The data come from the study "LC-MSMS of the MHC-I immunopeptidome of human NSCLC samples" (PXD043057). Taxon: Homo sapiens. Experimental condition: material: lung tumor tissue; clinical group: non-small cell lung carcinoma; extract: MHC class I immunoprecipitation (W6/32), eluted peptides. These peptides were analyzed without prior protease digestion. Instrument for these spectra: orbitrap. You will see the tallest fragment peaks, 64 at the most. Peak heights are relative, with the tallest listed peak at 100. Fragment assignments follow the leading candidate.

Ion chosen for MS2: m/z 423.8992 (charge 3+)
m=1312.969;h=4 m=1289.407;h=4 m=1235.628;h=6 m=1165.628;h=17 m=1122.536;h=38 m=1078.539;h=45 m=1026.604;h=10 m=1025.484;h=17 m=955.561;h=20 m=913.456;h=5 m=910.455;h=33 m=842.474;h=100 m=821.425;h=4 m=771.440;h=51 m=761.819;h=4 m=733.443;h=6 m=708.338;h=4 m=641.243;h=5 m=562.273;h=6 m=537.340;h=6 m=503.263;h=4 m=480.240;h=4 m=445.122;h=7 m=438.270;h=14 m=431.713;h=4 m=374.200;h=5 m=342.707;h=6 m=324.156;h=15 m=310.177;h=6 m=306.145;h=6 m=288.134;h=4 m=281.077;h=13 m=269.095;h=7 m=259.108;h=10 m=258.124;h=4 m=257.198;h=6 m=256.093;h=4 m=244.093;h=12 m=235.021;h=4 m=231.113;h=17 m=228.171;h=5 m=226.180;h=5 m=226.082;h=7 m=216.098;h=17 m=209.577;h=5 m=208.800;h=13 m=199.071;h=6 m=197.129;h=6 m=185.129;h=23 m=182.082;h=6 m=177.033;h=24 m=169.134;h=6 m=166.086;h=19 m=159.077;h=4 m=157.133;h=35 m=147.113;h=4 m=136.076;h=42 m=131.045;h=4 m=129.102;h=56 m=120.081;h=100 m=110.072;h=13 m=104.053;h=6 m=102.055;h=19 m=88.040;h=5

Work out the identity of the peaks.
[(182.082, "y1"), (310.177, "y2"), (438.270, "y3"), (537.340, "y4"), (342.707, "y5(2+)"), (771.440, "y6"), (842.474, "y7"), (955.561, "y8"), (1026.604, "y9"), (244.093, "b2"), (226.082, "b2-18"), (216.098, "a2"), (157.133, "AI-28 internal"), (159.077, "AS internal"), (185.129, "AI internal"), (228.171, "VK internal"), (257.198, "KK internal"), (288.134, "ASF-18 internal"), (306.145, "ASF internal"), (102.055, "E immonium"), (120.081, "F immonium"), (136.076, "Y immonium")]

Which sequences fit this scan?
NEAIASFVKKY
Posterior probability: 99%
Other contenders: -

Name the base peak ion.
The peak at m/z 842.474 belongs to y7, i.e. the last 7 residues (ASFVKKY), charge 1+.

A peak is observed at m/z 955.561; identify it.
mz=955.561; ion=y8; description=the last 8 residues (IASFVKKY), charge 1+